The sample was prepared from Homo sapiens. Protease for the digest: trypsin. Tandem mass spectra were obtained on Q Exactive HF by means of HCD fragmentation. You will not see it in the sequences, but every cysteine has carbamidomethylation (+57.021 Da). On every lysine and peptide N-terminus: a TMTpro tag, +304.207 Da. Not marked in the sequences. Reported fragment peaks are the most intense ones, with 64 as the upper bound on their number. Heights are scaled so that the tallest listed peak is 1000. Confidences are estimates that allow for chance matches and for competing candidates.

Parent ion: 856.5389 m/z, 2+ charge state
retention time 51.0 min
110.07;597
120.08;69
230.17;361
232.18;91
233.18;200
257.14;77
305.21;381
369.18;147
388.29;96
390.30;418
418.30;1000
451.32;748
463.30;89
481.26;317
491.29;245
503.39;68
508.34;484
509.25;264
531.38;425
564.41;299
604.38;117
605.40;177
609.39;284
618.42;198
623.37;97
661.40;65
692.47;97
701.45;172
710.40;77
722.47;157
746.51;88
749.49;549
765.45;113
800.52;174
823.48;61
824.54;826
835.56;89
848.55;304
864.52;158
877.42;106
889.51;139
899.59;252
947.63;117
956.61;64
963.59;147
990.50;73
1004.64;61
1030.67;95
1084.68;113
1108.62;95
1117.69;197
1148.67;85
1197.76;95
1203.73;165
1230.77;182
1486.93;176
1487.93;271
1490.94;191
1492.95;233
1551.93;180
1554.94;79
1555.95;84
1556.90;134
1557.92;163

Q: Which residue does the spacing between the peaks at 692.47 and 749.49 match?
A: Here the gap is 57.02, a match for glycine (G) with its residue mass of 57.02.

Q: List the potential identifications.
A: IISM(ox)VVGQLK (confidence 0.99)

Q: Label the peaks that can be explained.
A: tag ion (305.21); a1 (390.30); b1 (418.30); y1 (451.32); a2 (503.39); b2 (531.38); y2 (564.41); b3 (618.42); y3 (692.47); b4-64 (701.45); y4 (749.49); b4 (765.45); b5-64 (800.52); p-64^2 (824.54); y5 (848.55); b5 (864.52); b6-64 (899.59); y6 (947.63); b7-64 (956.61); b6 (963.59); b8-64 (1084.68); y8-64 (1117.69); b8 (1148.67); b9-64 (1197.76); y9-64 (1230.77)